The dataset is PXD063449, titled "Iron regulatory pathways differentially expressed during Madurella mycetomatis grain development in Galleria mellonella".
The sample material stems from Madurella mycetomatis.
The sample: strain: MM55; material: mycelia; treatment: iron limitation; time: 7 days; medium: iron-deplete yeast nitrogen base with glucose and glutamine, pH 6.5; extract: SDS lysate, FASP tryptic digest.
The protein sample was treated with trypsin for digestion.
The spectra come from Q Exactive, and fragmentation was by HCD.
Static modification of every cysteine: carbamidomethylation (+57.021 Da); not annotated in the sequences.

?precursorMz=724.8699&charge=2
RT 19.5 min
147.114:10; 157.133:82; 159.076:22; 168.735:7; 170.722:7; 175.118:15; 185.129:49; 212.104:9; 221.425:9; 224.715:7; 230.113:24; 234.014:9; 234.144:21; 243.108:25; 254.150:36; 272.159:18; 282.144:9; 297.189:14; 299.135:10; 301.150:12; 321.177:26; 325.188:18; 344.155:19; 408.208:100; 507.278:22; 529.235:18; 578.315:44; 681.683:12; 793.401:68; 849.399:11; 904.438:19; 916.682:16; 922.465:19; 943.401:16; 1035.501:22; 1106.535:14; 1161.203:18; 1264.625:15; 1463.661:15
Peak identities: 147.114 (y1 +K); 234.144 (y2 +S); 321.177 (y3 +S); 408.208 (y4 +S); 507.278 (y5 +V); 578.315 (y6 +A); 793.401 (y8 +SQ); 1035.501 (y10 +NQ); 1106.535 (y11 +A); 1264.625 (y13 +SA); 185.129 (b2 +AI); 272.159 (b3 +S); 904.438 (y9-NH3); 254.150 (b3-H2O); 325.188 (b4-H2O); 157.133 (a2); 159.076 (int. SA); 212.104 (int. SAA-H2O); 230.113 (int. SAA); 243.108 (int. NQ); 344.155 (int. QSQ)
Best match: AISAANQSQAVSSSK (almost certain)
Chemical formula: C58H101N19O24; Precursor mass error: -1.0 ppm; Share of listed intensity explained: 75%; Bonds covered: 11 of 14; Neutral mass: 1447.725 Da